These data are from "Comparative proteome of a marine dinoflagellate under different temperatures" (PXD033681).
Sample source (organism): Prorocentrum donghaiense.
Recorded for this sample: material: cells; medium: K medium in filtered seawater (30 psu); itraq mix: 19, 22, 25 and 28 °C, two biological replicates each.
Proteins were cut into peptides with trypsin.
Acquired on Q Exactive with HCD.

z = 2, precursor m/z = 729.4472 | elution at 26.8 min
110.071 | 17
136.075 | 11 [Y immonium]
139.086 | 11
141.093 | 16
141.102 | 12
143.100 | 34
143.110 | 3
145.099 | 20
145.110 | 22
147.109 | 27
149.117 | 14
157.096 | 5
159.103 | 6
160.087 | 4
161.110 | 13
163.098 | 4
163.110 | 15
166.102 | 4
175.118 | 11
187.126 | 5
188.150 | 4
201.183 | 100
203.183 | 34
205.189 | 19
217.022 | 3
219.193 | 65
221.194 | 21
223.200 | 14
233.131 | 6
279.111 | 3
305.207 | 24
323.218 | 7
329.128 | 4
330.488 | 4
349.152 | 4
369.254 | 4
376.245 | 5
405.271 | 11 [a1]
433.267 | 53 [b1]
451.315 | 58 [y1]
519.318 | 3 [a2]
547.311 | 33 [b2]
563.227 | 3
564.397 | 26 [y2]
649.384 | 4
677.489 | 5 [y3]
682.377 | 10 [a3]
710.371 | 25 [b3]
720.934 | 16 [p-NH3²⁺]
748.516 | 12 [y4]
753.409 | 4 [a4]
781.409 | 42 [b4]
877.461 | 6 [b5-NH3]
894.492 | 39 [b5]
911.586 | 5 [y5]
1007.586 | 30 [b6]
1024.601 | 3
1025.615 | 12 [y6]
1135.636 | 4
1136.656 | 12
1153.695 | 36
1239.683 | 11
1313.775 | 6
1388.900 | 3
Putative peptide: [iTRAQ8plex]-QNYALLK[iTRAQ8plex]
ID confidence: confident
Lower-ranked matches: none close
Modifications: an iTRAQ 8-plex tag on the N-terminus and an iTRAQ 8-plex tag on K7
Molecular formula: C53[13C]14H112N16[15N]2O17
Explained intensity: 38%
Residues whose order the peaks leave open: none